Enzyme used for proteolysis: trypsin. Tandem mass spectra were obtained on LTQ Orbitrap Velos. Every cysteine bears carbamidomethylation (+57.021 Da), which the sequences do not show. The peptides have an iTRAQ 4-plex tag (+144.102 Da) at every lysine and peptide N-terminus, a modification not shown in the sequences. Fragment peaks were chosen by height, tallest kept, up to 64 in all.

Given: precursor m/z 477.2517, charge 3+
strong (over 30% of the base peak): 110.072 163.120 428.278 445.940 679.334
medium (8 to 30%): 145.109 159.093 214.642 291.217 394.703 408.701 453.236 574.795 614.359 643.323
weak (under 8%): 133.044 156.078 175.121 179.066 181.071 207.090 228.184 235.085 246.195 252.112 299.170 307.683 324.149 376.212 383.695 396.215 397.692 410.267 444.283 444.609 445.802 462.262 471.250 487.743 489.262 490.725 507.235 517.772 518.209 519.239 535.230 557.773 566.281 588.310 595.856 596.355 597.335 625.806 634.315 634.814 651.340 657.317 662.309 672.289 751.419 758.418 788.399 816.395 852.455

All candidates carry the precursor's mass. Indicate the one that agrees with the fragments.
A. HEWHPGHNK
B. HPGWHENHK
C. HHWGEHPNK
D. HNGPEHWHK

Best fit: D
Match counts for b and y ions: 2 for A, 4 for B, 3 for C and 15 for D.

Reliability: high, 90%
Fragment assignments: 428.278 -> y2, 110.072 -> immonium H, 679.334 -> b5, 291.217 -> y1, 159.093 -> immonium W, 614.359 -> y3, 214.642 -> y2²⁺, 145.109 -> intact tag, 408.701 -> b6²⁺, 574.795 -> y8²⁺, 453.236 -> b3, 816.395 -> b6, 788.399 -> a6, 410.267 -> y2-H2O, 566.281 -> y8-NH3²⁺, 517.772 -> y7²⁺, 651.340 -> a5, 299.170 -> y3-NH3²⁺, 596.355 -> y3-H2O, 751.419 -> y4, 376.212 -> y4²⁺, 396.215 -> b2, 597.335 -> y3-NH3, 662.309 -> b5-NH3, 489.262 -> y6²⁺, 471.250 -> precursor-H2O³⁺, 324.149 -> internal HW, 307.683 -> y3²⁺